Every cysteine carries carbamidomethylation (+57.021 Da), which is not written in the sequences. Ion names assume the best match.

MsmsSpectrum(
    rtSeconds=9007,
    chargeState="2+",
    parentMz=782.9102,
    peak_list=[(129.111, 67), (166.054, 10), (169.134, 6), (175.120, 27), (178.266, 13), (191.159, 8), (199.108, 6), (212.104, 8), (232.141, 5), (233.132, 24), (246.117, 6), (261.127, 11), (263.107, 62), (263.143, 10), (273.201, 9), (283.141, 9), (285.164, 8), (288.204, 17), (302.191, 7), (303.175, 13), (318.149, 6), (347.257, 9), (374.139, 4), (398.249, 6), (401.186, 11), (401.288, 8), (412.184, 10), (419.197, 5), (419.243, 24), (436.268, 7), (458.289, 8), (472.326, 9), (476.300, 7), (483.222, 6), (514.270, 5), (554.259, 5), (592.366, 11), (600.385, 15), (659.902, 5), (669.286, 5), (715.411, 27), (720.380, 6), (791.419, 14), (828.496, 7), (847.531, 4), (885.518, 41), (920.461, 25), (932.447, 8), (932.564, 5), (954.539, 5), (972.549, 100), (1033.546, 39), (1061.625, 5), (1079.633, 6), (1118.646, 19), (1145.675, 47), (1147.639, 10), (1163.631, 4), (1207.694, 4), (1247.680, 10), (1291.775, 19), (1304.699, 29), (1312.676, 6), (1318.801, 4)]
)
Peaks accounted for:
mz,ion
1033.546,y9
1304.699,y12
175.120,y1
920.461,y8
233.132,a2
791.419,y7
261.127,b2
401.186,b4-H2O
1247.680,y11
318.149,b3
720.380,y6
419.197,b4
232.141,y2
514.270,b5-H2O
ID: M[Oxidation]IGTILEANNFLGR (confident)
Modified residues: oxidation on M1 | Chemical formula: C68H113N19O21S | Precursor error: -1.3 ppm | Share of listed intensity explained: 23% | Protein's organism: Rhizobium etli | Residues the ladder does not order: M1-I2, N9-L12

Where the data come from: Origin (species): Rhizobium etli CFN 42. Protease for the digest: trypsin. Spectra were recorded on LTQ using HCD fragmentation.